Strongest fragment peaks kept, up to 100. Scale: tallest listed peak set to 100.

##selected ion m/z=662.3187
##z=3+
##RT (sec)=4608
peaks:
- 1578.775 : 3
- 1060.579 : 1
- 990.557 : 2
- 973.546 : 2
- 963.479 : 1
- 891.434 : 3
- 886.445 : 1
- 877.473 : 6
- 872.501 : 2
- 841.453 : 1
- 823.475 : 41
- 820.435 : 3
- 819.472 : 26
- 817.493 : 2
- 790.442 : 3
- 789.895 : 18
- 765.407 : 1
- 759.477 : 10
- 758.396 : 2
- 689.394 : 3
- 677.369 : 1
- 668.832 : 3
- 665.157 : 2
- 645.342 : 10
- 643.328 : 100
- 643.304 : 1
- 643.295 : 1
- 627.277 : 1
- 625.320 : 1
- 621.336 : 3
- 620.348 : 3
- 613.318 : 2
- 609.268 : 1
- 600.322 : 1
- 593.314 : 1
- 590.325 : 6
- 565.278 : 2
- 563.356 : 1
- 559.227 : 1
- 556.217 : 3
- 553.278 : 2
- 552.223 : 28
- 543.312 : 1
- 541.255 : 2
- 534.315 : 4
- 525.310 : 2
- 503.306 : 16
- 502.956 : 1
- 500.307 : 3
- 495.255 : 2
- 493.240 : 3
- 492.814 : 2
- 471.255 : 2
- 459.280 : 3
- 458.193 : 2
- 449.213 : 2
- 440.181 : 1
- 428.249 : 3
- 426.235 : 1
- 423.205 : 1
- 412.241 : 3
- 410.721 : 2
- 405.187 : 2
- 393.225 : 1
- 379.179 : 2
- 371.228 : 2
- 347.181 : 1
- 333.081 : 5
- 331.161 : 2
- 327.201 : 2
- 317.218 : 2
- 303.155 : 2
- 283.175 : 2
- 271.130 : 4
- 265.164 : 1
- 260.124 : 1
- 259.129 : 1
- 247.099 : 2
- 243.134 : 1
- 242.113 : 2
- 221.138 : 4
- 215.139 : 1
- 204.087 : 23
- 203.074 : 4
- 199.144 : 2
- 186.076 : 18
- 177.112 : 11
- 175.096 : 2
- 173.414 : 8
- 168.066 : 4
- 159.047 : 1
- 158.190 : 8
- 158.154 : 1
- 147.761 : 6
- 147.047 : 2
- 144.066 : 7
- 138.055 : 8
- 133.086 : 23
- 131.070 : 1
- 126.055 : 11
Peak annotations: y3 +GLK = 317.218; y5 +AH = 525.310; y8 +FSL = 872.501; y9 +T = 973.546; y10 +S = 1060.579; y12^2 +M(+15.99)E = 668.832; b2 +IE = 243.134; b6-CH4SO = 643.295; a2 = 215.139; HexNAc fragment oxonium = 138.055; HexNAc fragment oxonium = 144.066; HexNAc-2H2O oxonium = 168.066; HexNAc-H2O oxonium = 186.076; HexNAc oxonium = 204.087; Y0^2 = 789.895; Y1^2 = 891.434; Y0 = 1578.775
Possible identities:
1) IEM(+15.99)ESTFSLAHGLK with O-linked sugar of composition HexNAc2 (+406.159 Da); the site is not settled: 0.90

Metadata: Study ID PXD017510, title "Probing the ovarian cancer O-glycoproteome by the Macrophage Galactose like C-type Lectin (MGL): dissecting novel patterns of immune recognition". The material is from Homo sapiens. Proteolysis was carried out with trypsin. Instrument: Orbitrap Fusion (fragmentation by HCD).